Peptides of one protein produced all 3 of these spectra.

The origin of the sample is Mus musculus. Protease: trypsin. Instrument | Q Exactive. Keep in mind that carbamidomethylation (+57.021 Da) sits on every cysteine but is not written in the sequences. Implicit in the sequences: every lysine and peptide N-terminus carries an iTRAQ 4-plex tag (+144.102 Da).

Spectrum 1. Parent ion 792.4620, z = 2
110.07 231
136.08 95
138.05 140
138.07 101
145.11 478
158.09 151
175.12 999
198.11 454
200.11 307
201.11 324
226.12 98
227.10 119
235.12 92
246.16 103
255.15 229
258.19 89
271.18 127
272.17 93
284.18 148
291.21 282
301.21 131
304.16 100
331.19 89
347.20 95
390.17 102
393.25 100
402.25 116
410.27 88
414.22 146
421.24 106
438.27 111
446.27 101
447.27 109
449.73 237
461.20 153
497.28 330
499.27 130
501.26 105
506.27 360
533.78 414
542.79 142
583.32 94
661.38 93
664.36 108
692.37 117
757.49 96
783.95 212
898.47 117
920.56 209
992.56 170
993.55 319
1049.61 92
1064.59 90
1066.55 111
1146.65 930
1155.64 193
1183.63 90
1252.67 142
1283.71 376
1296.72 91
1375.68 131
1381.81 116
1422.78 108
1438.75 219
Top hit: RHPEYAVSVLLR, 0.99
Matched peaks: 175.12 = y1, 1146.65 = y10, 145.11 = tag ion, 533.78 = b8-H2O^2, 1283.71 = y11, 449.73 = b6^2, 110.07 = immonium H, 783.95 = p-NH3^2, 920.56 = y8, 1155.64 = a9, 461.20 = int PEYA, 158.09 = y1-NH3, 542.79 = b8^2, 301.21 = b1, 499.27 = b7^2, 271.18 = y2-NH3, 227.10 = int PE, 898.47 = b6, 438.27 = b2, 1066.55 = b8-H2O, 664.36 = b4, 421.24 = b2-NH3, 390.17 = int PEY, 757.49 = y7, 136.08 = immonium Y, 583.32 = b9-H2O^2, 235.12 = int HP, 1296.72 = b10, 1183.63 = b9, 410.27 = a2

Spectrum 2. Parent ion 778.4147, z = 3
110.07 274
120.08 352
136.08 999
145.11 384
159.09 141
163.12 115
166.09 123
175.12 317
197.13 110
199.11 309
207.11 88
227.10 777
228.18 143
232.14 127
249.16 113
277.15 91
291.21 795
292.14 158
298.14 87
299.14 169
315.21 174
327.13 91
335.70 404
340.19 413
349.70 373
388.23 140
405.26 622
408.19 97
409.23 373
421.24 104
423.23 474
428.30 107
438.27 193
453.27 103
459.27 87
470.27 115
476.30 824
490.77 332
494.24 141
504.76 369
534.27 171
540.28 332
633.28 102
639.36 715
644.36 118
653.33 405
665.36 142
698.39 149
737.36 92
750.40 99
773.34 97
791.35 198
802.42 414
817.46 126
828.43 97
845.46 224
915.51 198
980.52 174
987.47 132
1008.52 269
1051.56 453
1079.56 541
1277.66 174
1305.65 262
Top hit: RHPYFYAPELLYYANK, 0.99
Matched peaks: 136.08 = immonium Y, 476.30 = y3, 291.21 = y1, 227.10 = int PE, 639.36 = y4, 405.26 = y2, 1079.56 = b7, 423.23 = b5^2, 1051.56 = a7, 802.42 = y5, 340.19 = int PEL, 653.33 = b9^2, 145.11 = tag ion, 349.70 = b4^2, 504.76 = b6^2, 120.08 = immonium F, 540.28 = b7^2, 199.11 = int PE-CO, 110.07 = immonium H, 1008.52 = b6, 1305.65 = b9, 845.46 = b5, 915.51 = y6, 438.27 = b2, 980.52 = a6, 1277.66 = a9, 299.14 = int YY-CO, 698.39 = b4, 388.23 = y2-NH3, 817.46 = a5, 249.16 = int LY-CO, 421.24 = b2-NH3, 453.27 = int PELL, 408.19 = int PYF, 828.43 = b5-NH3, 277.15 = int LY, 327.13 = int YY, 459.27 = y3-NH3, 298.14 = int APE

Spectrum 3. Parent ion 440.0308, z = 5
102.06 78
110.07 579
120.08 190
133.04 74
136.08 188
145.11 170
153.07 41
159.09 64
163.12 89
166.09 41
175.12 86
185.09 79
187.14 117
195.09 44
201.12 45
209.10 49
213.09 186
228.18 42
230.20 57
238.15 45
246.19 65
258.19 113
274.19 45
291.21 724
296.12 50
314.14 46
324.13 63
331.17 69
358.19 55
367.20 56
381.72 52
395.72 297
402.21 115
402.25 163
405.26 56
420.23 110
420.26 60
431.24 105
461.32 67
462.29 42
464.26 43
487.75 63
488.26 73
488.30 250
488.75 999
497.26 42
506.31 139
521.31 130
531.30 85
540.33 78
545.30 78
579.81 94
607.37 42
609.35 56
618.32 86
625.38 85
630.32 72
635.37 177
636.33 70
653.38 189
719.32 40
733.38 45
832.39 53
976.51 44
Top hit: LFTFHADICTLPDTEK, 0.99
Matched peaks: 488.75 = b7^2, 291.21 = y1, 110.07 = immonium H, 395.72 = b5^2, 488.30 = b3-H2O, 120.08 = immonium F, 653.38 = b4, 213.09 = int PD, 635.37 = b4-H2O, 145.11 = tag ion, 402.25 = y2-H2O, 506.31 = b3, 521.31 = y3, 258.19 = b1, 431.24 = b6^2, 618.32 = y4-H2O, 625.38 = a4, 185.09 = int PD-CO, 102.06 = immonium E, 545.30 = b8^2, 133.04 = immonium C(cam), 488.26 = int ICTL, 636.33 = y4, 324.13 = int HAD, 420.26 = y2, 230.20 = a1, 367.20 = y5^2, 405.26 = b2, 358.19 = y5-H2O^2, 296.12 = int PDT-H2O, 209.10 = int HA, 314.14 = int PDT, 733.38 = y5, 274.19 = y1-NH3, 976.51 = b7

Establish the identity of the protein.
Albumin (ALB, P02769, Bos taurus).

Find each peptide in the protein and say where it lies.
RHPYFYAPELLYYANK (168-183), RHPEYAVSVLLR (360-371), LFTFHADICTLPDTEK (529-544).

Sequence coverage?
7% of the sequence (44 out of 607 residues).